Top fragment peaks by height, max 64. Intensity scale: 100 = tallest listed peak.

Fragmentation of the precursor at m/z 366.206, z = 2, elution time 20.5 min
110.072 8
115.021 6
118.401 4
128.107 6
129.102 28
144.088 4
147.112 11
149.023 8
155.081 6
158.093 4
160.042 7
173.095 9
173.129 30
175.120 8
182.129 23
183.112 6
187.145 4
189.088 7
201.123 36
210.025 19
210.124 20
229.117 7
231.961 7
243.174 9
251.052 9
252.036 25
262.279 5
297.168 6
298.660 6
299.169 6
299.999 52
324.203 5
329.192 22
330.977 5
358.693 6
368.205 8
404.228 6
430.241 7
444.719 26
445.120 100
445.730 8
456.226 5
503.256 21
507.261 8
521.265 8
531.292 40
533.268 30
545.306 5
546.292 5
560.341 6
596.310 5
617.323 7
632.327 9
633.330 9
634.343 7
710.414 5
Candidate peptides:
  VTTTPGR 99%
Modifications: none | Formula: C30H54N10O11 | Theoretical neutral mass: 730.3974 Da | Intensity explained: 22% | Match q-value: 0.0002 | Order not fixed by the main ion series: P5-G6
Interpreted peaks:
110.072 8 none
115.021 6 none
118.401 4 none
128.107 6 none
129.102 28 none
144.088 4 none
147.112 11 none
149.023 8 none
155.081 6 none
158.093 4 y1-NH3
160.042 7 none
173.095 9 none
173.129 30 a2
175.120 8 y1
182.129 23 none
183.112 6 b2-H2O
187.145 4 none
189.088 7 none
201.123 36 b2
210.025 19 none
210.124 20 none
229.117 7 none
231.961 7 none
243.174 9 none
251.052 9 none
252.036 25 none
262.279 5 none
297.168 6 none
298.660 6 none
299.169 6 none
299.999 52 none
324.203 5 none
329.192 22 y3
330.977 5 none
358.693 6 none
368.205 8 none
404.228 6 none
430.241 7 y4
444.719 26 none
445.120 100 none
445.730 8 none
456.226 5 none
503.256 21 none
507.261 8 none
521.265 8 none
531.292 40 y5
533.268 30 none
545.306 5 none
546.292 5 none
560.341 6 none
596.310 5 none
617.323 7 none
632.327 9 y6
633.330 9 none
634.343 7 none
710.414 5 none

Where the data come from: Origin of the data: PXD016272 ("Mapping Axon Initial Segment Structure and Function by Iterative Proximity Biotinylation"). Organism of origin: Rattus norvegicus. Sample conditions: strain: Sprague-Dawley; material: primary hippocampal neurons; extract: streptavidin pull-down of biotinylated proteins. The sample was digested using trypsin. Fragmented using HCD.